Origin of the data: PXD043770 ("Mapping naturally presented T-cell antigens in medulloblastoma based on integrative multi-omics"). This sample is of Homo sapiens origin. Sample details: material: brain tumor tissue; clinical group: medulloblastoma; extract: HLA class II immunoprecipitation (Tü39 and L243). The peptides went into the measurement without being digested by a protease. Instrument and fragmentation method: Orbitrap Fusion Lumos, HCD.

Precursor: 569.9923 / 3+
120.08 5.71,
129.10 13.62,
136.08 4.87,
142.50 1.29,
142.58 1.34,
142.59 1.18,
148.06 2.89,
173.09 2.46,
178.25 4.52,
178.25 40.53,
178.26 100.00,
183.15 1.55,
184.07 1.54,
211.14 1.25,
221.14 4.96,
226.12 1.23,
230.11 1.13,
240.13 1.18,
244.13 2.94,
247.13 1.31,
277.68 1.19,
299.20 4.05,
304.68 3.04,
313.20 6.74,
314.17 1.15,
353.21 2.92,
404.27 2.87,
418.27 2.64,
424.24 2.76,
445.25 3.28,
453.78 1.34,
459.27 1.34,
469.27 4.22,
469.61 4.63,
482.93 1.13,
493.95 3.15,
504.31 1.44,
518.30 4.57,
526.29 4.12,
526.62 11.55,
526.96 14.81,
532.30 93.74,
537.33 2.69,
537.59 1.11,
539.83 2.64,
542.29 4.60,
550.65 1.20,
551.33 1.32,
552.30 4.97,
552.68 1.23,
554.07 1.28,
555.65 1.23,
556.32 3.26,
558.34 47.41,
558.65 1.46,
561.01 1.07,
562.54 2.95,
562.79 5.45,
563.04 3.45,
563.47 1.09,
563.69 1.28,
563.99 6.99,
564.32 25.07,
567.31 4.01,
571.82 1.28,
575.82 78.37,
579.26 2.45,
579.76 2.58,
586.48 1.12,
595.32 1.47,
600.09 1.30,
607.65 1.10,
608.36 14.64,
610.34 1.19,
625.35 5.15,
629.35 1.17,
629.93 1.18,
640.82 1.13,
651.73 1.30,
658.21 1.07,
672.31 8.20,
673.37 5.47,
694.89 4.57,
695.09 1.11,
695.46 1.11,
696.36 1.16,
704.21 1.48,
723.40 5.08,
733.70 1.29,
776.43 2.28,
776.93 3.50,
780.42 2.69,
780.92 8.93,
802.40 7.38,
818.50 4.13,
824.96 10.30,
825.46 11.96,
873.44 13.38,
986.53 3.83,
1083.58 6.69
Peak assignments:
221.14: b3++
277.68: b4++
304.68: b5-NH3++
313.20: b5++
314.17: internal LAE
353.21: b6-NH3++
418.27: b7++
424.24: b3-NH3
453.78: b8++
459.27: y4
518.30: b9++
537.33: b4-NH3
542.29: y10++
558.34: y5
563.99: prec-H2O+++
564.32: prec-NH3+++
567.31: b10-NH3++
575.82: b10++
608.36: b5-NH3
625.35: b11++
673.37: y6
694.89: b12-NH3++
723.40: b13-NH3++
776.43: y14++
776.93: y14++ isotope
780.42: b14-NH3++
802.40: y7
818.50: b7-NH3
873.44: y8
986.53: y9
1083.58: y10
Top candidate: RQRLAPLAEDVRGNL
Assignment confidence: 0.99
Modified residues: none
Chemical formula: C72H126N26O22
Monoisotopic mass: 1706.9540 Da
Mass error: +0.6 ppm
Matched intensity: 39%
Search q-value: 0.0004
Protein match: Apolipoprotein A-IV (APOA4, P06727)
Taxon: Homo sapiens